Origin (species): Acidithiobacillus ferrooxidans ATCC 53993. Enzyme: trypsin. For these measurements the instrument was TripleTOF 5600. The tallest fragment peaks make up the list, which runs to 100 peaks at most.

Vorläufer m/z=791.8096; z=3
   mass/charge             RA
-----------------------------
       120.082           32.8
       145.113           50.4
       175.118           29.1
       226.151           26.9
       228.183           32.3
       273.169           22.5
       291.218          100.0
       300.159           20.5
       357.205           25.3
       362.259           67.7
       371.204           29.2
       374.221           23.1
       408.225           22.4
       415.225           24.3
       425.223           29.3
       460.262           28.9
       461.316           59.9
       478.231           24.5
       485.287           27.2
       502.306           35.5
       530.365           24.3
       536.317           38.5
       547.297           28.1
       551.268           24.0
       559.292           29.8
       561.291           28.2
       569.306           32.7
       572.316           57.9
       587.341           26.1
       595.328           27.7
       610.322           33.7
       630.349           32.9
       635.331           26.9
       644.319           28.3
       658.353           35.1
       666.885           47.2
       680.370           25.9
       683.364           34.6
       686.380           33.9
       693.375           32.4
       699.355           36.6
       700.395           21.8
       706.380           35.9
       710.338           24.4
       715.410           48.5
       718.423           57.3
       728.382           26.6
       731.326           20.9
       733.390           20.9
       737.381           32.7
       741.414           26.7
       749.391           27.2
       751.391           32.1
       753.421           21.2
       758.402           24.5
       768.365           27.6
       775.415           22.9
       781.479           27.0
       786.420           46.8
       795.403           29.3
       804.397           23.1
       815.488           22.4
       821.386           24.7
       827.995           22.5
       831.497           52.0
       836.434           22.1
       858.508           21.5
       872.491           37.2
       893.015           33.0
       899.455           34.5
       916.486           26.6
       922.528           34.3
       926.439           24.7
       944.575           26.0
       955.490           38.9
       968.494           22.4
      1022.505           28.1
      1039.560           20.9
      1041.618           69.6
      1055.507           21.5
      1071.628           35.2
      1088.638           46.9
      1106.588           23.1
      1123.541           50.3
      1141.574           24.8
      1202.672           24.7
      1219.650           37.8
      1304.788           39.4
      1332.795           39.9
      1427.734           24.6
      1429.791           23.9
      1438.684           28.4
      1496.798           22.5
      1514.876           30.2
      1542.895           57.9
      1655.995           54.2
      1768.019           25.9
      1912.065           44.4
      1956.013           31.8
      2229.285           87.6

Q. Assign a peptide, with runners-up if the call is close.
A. [+144.1021]-K[+144.1021]ISSIRDMLPILEQVAK[+144.1021], probability 0.99

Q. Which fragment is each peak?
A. y(1) = 291.218 | y(2) = 362.259 | y(3) = 461.316 | b(7)-NH3^2 = 536.317 | y(5) = 718.423 | y(6) = 831.497 | b(13)^2 = 893.015 | y(15)^2 = 922.528 | y(7) = 944.575 | b(7)-NH3 = 1071.628 | b(8)-NH3 = 1202.672 | a(9) = 1304.788 | b(9) = 1332.795 | b(12) = 1655.995 | b(13)-NH3 = 1768.019

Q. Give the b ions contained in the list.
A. b9, b12 and b13.